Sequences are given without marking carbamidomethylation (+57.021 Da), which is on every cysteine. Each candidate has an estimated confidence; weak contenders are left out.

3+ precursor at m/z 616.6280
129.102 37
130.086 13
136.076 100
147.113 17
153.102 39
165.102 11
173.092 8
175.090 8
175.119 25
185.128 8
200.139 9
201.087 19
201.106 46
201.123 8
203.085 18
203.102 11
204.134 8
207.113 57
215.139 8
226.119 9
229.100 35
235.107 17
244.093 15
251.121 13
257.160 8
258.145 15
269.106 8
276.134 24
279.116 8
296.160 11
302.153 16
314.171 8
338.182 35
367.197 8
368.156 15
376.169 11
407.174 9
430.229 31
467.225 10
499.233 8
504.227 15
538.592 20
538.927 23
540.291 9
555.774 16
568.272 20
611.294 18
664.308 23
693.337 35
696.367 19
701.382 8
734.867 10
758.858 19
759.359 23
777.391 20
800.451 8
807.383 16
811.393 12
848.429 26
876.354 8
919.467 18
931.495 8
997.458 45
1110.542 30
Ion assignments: 175.119 y1 +R, 338.182 y2 +Y, 467.225 y3 +E, 568.272 y4 +T, 696.367 y5 +K, 811.393 y6 +D, 997.458 y8 +GE, 499.233 y8^2, 1110.542 y9 +I, 555.774 y9^2, 693.337 y11^2 +FQ, 758.858 y12^2 +M, 807.383 y13^2 +P, 538.592 y13^3, 235.107 b2 +YA, 611.294 y10-NH3^2, 207.113 a2, 376.169 internal-PMF, 407.174 internal-MFQ, 504.227 internal-PMFQ, 136.076 imm(Y), 538.927 y13^3 13C, 759.359 y12^2 13C
Likeliest peptide: YAPMFQIGEDKTEYR
Reliability: 50%
Other contenders: YAPMFQLGEDKTEYR 50%
Leucine and isoleucine cannot be told apart here.
Neutral mass: 1846.862 Da

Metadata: The proteins were cleaved with trypsin. Setup: Q Exactive, HCD.